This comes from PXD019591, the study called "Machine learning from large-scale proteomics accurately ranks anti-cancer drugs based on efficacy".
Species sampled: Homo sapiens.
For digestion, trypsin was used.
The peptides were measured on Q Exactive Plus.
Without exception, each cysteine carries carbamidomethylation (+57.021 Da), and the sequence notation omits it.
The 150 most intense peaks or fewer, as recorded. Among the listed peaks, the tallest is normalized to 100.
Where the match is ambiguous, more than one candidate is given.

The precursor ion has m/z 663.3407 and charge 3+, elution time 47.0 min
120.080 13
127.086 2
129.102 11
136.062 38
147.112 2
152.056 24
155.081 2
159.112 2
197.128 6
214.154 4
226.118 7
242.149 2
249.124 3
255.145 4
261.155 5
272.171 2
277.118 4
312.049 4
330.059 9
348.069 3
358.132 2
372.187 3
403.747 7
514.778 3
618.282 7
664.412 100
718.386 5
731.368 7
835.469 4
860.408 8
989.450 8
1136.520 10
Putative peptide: QLAKPQSVFEELNNENK [high, 99%]
Formula: C86H138N24O30; Error: -0.4 ppm; Matched intensity: 28%; Neutral mass: 1987.000 Da
Annotated peaks: 147.112 -> y1; 261.155 -> y2; 618.282 -> y5; 731.368 -> y6; 860.408 -> y7; 989.450 -> y8; 1136.520 -> y9; 242.149 -> b2; 129.102 -> y1-H2O; 372.187 -> y3-H2O; 835.469 -> b8-NH3; 214.154 -> a2; 358.132 -> int(NNE); 120.080 -> F immonium